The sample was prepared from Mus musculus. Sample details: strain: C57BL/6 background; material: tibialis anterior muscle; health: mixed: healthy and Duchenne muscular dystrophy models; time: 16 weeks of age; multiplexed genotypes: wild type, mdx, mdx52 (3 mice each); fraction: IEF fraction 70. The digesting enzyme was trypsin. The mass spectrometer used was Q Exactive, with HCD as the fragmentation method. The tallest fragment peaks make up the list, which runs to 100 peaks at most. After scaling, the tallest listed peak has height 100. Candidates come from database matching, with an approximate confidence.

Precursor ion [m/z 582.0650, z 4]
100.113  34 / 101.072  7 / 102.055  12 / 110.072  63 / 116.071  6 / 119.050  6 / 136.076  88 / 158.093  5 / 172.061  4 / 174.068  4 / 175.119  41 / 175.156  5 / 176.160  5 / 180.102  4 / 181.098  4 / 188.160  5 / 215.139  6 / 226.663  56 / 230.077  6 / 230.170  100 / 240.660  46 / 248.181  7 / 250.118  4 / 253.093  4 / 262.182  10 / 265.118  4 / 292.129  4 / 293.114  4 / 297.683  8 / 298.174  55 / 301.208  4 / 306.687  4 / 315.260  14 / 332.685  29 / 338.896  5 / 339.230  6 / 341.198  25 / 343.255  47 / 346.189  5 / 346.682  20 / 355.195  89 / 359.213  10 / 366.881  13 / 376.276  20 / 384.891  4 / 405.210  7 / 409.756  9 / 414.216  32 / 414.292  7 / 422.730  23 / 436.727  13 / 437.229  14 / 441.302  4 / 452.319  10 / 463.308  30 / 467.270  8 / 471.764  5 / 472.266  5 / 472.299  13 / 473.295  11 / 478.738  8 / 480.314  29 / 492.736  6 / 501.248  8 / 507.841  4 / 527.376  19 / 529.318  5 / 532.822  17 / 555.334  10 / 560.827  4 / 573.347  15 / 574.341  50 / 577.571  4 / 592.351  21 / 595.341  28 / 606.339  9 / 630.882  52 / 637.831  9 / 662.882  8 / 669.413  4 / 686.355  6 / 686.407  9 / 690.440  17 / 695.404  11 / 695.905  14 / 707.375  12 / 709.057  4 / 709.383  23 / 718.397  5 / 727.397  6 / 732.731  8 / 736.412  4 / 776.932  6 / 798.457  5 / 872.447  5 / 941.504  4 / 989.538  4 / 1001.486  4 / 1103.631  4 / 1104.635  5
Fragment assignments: 376.276 y1+ +K(tmt), 463.308 y2+ +S, 592.351 y3+ +E, 707.375 y4+ +D, 532.822 y5++ +K(tmt), 606.339 y6++ +M(ox), 662.882 y7++ +L, 727.397 y8++ +E, 343.255 b1+ +(tmt)-L, 480.314 b2+ +H, 240.660 b2++, 595.341 b3+ +D, 298.174 b3++, 709.383 b4+ +N, 355.195 b4++, 872.447 b5+ +Y, 436.727 b5++, 1001.486 b6+ +E, 501.248 b6++, 574.341 y3-H2O+, 630.882 y7-CH4SO++, 695.404 y8-CH4SO++, 718.397 y8-H2O++, 346.189 b4-H2O++, 346.682 b4-NH3++, 492.736 b6-NH3++, 315.260 a1+, 452.319 a2+, 230.077 internal DN, 253.093 internal HD, 265.118 internal YE-CO, 293.114 internal YE, 473.295 internal K(tmt)D, 102.055 immonium E, 110.072 immonium H, 136.076 immonium Y, 230.170 cleaved tag, 437.229 b5++ isotope, 695.905 y8-CH4SO++ isotope
Best candidate: (tmt)-LHDNYELM(ox)K(tmt)DESK(tmt) (confidence 99%)
Modified residues: a TMT 6/10/11-plex tag on the N-terminus, oxidation on M8, a TMT 6/10/11-plex tag on K9 and a TMT 6/10/11-plex tag on K13 | Calculated monoisotopic mass: 2324.2291 Da | Intensity explained: 62% | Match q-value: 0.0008 | Source protein: Bridge-like lipid transfer protein family member 2 (Bltp2, Q5SYL3) | Protein's organism: Mus musculus | Precursor neutral mass: 2324.231 Da | Residues the ladder does not order: none